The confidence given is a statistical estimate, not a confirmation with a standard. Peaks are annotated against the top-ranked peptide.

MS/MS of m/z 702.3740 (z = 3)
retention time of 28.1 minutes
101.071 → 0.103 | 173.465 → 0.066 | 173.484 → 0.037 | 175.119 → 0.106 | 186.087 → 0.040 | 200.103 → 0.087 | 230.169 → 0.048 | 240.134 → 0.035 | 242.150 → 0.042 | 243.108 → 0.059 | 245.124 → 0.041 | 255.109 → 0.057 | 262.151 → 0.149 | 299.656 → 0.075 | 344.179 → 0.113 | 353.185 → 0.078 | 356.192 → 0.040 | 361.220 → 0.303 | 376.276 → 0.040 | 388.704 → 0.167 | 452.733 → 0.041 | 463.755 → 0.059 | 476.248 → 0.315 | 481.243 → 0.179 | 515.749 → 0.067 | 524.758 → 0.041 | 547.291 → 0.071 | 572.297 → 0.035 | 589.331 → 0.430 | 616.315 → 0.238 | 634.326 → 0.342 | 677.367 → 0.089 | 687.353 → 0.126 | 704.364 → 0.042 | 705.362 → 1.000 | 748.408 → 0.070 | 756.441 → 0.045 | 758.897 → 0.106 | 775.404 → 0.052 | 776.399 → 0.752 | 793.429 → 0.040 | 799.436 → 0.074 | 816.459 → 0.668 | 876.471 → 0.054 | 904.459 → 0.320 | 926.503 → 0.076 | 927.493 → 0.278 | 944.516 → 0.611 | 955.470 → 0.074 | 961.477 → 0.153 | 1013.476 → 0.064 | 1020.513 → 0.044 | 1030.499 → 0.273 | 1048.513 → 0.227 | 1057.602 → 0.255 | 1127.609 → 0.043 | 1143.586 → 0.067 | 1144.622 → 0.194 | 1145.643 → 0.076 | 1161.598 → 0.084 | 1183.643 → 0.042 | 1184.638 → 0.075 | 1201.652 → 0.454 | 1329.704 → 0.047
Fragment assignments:
y1: 175.119
y2: 262.151
y3: 361.220
y4: 476.248
y5: 589.331
y7: 816.459
y8: 944.516
y9: 1057.602
y11: 1201.652
y12: 1329.704
b3: 547.291
b4: 634.326
b5: 705.362
b6: 776.399
b7: 904.459
b8: 961.477
b9: 1048.513
b10: 1161.598
y2-NH3: 245.124
y7-NH3: 799.436
y8-H2O: 926.503
y8-NH3: 927.493
y8-H2O²⁺: 463.755
y10-NH3: 1127.609
y11-H2O: 1183.643
y11-NH3: 1184.638
b4-H2O: 616.315
b5-H2O: 687.353
b9-H2O: 1030.499
b10-H2O: 1143.586
a5: 677.367
a6: 748.408
a9: 1020.513
internal QG: 186.087
internal AQ: 200.103
internal LQ: 242.150
internal QN: 243.108
internal LQN: 356.192
immonium Q: 101.071
intact tag: 230.169
Potential peptides:
1. [TMT6plex]-DTTSAAQGSLQNLLDVSR (99%)
Modifications: a TMT 6/10/11-plex tag on the N-terminus
Chemical formula: C84[13C]4H150N25[15N]O33
Calculated mass: 2104.0963 Da
Precursor error: +1.8 ppm
Share of listed intensity explained: 82%
Backbone bonds with an ion: 14 of 17
Protein match: PKD/REJ-like domain-containing protein (CHLRE_14g625600v5, A0A2K3CYA4)
Protein positions: 1504-1521
Cleavage: one end was not made by the enzyme
Stretches of unproven order: D1-T3, N12-L13

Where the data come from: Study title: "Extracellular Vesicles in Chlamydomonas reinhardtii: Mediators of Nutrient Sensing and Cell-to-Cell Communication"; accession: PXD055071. Biological source: Chlamydomonas reinhardtii. Conditions of this sample: material: extracellular vesicles from culture medium. The protease here was trypsin. How were the spectra acquired? On Orbitrap Fusion, using HCD.